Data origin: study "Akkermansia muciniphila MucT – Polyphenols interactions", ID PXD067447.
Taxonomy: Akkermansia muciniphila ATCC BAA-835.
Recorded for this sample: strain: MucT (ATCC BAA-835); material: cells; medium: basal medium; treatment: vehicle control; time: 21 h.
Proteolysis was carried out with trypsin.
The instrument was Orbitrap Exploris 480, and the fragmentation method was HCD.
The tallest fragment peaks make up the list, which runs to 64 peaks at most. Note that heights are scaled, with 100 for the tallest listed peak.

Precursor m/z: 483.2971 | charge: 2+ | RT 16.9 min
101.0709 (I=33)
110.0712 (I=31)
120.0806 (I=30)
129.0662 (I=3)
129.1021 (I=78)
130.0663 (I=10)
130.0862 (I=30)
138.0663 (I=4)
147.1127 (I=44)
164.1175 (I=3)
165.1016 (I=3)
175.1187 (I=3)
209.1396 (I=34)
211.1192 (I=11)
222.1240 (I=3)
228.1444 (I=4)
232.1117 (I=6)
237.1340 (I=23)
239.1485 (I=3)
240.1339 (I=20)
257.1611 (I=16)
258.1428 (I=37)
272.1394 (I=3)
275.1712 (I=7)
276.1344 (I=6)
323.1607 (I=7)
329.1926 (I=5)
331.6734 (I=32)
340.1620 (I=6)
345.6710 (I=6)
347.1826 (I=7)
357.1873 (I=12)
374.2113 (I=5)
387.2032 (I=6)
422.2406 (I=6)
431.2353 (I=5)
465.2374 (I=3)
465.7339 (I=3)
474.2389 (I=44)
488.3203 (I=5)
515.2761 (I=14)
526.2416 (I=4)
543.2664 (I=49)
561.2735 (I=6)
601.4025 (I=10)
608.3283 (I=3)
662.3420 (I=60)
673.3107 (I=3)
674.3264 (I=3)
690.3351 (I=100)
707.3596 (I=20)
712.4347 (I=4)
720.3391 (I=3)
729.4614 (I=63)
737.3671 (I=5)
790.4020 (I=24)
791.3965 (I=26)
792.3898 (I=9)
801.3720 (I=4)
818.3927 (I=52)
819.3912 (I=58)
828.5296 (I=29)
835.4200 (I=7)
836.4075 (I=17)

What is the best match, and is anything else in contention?
HVQILISR (confident)

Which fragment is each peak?
101.0709: immonium Q, 110.0712: immonium H, 175.1187: y1, 209.1396: a2, 237.1340: b2, 347.1826: b3-H2O, 488.3203: y4, 601.4025: y5, 712.4347: y6-NH3, 729.4614: y6, 828.5296: y7
Further peaks fit a co-eluting peptide: AREWFQK, 2+, precursor 482.75. Ions: 147.1127: y1, 228.1444: b2, 275.1712: y2, 357.1873: b3, 422.2406: y3, 543.2664: b4, 690.3351: b5, 818.3927: b6